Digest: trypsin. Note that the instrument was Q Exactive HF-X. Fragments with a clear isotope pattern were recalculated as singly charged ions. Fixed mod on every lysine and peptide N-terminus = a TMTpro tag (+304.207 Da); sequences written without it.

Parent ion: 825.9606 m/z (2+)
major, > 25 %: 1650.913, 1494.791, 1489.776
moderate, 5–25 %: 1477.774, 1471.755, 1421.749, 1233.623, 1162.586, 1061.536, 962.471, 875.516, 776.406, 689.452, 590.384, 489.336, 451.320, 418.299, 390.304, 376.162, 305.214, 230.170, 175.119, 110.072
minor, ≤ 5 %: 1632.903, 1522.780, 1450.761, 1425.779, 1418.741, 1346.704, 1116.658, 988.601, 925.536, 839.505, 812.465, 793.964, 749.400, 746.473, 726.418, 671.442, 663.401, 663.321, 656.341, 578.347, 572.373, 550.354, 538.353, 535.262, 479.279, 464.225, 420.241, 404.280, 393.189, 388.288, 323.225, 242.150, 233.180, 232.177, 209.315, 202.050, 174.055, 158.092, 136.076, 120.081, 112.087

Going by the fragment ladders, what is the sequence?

The neutral mass of the precursor (m/z 825.9606, 2+) is 1649.907 Da.

y series read C-terminus first; origin at water plus a proton (19.018):
y1 175.119: +156.101 = R
y? 393.189: +218.070 = a gap (could be A + M(+15.99), or M + S, in either order)
y? 464.225: +71.036 = A
y? 535.262: +71.037 = A
y? 663.321: +128.059 = Q
y? 776.406: +113.085 = L/I
y? 962.471: +186.065 = a gap (could be W, or A + D, or E + G, in either order)
y? 1061.536: +99.065 = V
y? 1162.586: +101.050 = T
y? 1233.623: +71.037 = A
Beyond the last y ion, up to the whole peptide (MH+): 417.29 = L/I with the terminal +304.21

In the b series, reading runs from the N-terminus and begins at a proton (1.007):
b1 418.299: +417.292 = L/I with the terminal +304.21
b2 489.336: +71.037 = A
b3 590.384: +101.048 = T
b4 689.452: +99.068 = V
b5 746.473: +57.021 = G
b6 875.516: +129.043 = E
b7 988.601: +113.085 = L/I
b8 1116.658: +128.057 = Q

That gives LATVGELQAA<218.070>R; these steps do not settle the rest. Each L may be isoleucine.

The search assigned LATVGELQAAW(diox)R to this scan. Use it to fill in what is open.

The gap of 218.070 is W(diox), calculated 218.069.
The peptide's calculated mass is 1649.906 Da.

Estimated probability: 90%
Matched peaks: 112.087 [imm(R-NH3)], 158.092 [y1-NH3], 175.119 [y1], 305.214 [whole tag], 376.162 [y2-NH3], 390.304 [a1], 393.189 [y2], 418.299 [b1], 464.225 [y3], 489.336 [b2], 535.262 [y4], 572.373 [b3-H2O], 590.384 [b3], 663.321 [y5], 671.442 [b4-H2O], 689.452 [b4], 746.473 [b5], 776.406 [y6], 875.516 [b6], 962.471 [y8], 988.601 [b7], 1061.536 [y9], 1116.658 [b8], 1162.586 [y10], 1233.623 [y11], 1650.913 [precursor]